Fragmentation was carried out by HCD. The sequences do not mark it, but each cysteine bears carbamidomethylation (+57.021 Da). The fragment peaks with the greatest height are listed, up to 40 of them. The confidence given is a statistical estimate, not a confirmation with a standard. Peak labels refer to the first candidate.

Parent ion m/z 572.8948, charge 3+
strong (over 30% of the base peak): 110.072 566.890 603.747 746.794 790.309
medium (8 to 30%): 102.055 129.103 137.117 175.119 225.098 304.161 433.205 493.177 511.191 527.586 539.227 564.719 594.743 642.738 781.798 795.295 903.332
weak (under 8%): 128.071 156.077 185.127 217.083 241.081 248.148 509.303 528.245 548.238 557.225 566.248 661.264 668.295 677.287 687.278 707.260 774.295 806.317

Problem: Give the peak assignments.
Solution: y1 +R = 175.12 | y2 +E = 304.16 | y3 +E = 433.21 | y4 +D = 548.24 | y6 +EE = 806.32 | y8++ +RD = 539.23 | y9++ +E = 603.75 | y10++ +D = 661.26 | y12++ +GN = 746.79 | y13++ +S = 790.31 | b2 +HS = 225.10 | b5 +GND = 511.19 | b11++ = 642.74 | b12++ +E = 707.26 | y7-H2O = 903.33 | y9-H2O++ = 594.74 | y13-NH3++ = 781.80 | b5-H2O = 493.18 | parent-H2O+++ = 566.89 | imm. E = 102.06 | imm. H = 110.07

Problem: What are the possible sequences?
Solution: HSGNDERDEEDEER [confident, 99%]

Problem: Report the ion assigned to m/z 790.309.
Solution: The signal at m/z 790.309 corresponds to y13++, namely the last 13 residues (SGNDERDEEDEER), charge 2+.